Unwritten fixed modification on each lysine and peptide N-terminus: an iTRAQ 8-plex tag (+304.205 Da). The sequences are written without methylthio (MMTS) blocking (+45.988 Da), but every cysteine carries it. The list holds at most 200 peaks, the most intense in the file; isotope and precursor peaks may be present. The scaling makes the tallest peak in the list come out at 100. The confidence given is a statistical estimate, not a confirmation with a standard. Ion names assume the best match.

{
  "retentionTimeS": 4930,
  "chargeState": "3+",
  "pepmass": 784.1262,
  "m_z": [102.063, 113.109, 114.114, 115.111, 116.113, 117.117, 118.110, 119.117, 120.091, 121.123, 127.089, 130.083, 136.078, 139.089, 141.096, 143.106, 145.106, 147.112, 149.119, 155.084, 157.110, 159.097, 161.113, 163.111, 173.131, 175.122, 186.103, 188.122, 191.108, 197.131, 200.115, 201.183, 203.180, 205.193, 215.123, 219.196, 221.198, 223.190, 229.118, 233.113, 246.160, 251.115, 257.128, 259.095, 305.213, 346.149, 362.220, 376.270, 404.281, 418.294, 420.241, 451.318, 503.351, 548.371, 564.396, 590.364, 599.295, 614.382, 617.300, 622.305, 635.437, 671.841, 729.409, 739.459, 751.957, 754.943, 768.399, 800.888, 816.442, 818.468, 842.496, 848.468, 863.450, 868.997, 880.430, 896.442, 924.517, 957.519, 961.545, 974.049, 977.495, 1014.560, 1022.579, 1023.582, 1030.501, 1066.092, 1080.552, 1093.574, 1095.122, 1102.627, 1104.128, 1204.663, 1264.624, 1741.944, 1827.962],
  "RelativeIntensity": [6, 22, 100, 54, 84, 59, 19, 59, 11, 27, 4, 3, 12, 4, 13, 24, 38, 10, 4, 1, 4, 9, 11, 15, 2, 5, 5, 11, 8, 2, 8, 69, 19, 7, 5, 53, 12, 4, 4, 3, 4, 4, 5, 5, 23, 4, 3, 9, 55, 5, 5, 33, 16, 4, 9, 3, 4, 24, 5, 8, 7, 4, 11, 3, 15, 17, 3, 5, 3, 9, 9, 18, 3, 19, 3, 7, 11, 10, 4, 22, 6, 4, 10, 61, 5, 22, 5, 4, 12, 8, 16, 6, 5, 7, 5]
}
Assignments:
451.318	y1 +K
614.382	y2 +Y
729.409	y3 +D
842.496	y4 +I
957.519	y5 +D
751.957	y7++ +LK
924.517	y10++ +TED
974.049	y11++ +V
404.281	b1 +V
503.351	b2 +V
848.468	b5 +TED
961.545	b6 +L
754.943	b8++ +KD
868.997	b10++ +ID
136.078	Y immonium
305.213	tag ion
113.109	reporter
114.114	reporter
115.111	reporter
116.113	reporter
117.117	reporter
118.110	reporter
119.117	reporter
Likeliest peptide: VVTEDLKDIDYK (99%)
Molecular formula: C85[13C]21H176N23[15N]3O32; Precursor error: +0.3 ppm; Explained intensity: 50%; Backbone bonds with an ion: 9 of 11; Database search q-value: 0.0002

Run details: Organisms in this study: Lupinus albus and Lupinus mutabilis. Sample details: material: embryonic axes; time: 96 h in vitro culture; medium: Heller medium. Protease for the digest: trypsin. What were the spectra measured on? Q Exactive.